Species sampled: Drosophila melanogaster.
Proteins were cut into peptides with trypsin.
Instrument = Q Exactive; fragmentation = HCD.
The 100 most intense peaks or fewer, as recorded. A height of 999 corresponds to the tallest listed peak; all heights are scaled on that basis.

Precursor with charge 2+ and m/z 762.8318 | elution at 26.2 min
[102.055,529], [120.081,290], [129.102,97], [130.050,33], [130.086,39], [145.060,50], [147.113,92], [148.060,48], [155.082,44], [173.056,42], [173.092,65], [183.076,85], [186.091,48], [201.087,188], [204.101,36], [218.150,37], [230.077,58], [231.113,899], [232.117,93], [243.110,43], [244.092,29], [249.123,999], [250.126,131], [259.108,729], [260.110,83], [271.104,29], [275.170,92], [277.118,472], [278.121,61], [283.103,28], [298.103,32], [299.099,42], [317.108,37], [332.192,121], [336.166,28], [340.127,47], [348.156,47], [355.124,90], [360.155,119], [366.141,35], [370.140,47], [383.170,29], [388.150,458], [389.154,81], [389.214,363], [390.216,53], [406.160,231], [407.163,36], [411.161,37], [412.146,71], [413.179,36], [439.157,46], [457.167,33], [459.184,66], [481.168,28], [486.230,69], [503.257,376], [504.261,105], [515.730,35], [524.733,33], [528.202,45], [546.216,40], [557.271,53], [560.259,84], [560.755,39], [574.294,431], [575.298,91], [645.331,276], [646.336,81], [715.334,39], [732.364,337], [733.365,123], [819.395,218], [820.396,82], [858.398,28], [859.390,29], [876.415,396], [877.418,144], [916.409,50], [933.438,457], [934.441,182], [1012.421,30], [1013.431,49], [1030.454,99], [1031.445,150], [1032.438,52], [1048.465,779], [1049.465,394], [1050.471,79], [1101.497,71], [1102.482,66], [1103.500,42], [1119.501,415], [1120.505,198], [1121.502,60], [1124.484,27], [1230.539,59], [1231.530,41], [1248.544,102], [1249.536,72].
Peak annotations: y1 147.113, y2 218.150, y3 275.170, y4 332.192, y5 389.214, y6 503.257, y7 574.294, y8 645.331, y9 732.364, y10 819.395, y11 876.415, y12 933.438, y13 1048.465, y13 2+ 524.733, y14 1119.501, y14 2+ 560.259, y15 1248.544, b2 277.118, b3 406.160, y1-H2O 129.102, y1-NH3 130.086, y6-NH3 486.230, y7-NH3 557.271, y9-NH3 715.334, y11-H2O 858.398, y11-NH3 859.390, y12-NH3 916.409, y13-H2O 1030.454, y13-NH3 1031.445, y13-H2O 2+ 515.730, y14-H2O 1101.497, y14-NH3 1102.482, y15-H2O 1230.539, b2-H2O 259.108, b3-H2O 388.150, b4-H2O 459.184, a1 102.055, a2 249.123, GS internal 145.060, N[+0.9840]G internal 173.056, EA-CO internal 173.092, EA-H2O internal 183.076, EA internal 201.087, N[+0.9840]GG internal 230.077, ANG internal 243.110, AN[+0.9840]G internal 244.092, N[+0.9840]GGS internal 317.108, FEA internal 348.156, immonium F 120.081, a2 isotope 250.126, b2-H2O isotope 260.110, b2 isotope 278.121, b3-H2O isotope 389.154, y5 isotope 390.216, b3 isotope 407.163, y6 isotope 504.261, y14 2+ isotope 560.755, y7 isotope 575.298, y8 isotope 646.336, y9 isotope 733.365, y10 isotope 820.396, y11 isotope 877.418, y12 isotope 934.441, y13 isotope 1049.465, y13 2nd isotope 1050.471, y14 isotope 1120.505, y14 2nd isotope 1121.502
Peptide matches: {"EFEAN[+0.9840]GGSSAANGGGAK": "very high"}
Mods: deamidation on N5
Elemental formula: C61H93N19O27
Mass error: +0.1 ppm
Matched intensity: 83%
Bonds covered: 15 of 16
From protein: High mobility group protein D (HmgD, Q05783)
Position in protein: 69-85
Species: Drosophila melanogaster
Residues the ladder does not order: E1-F2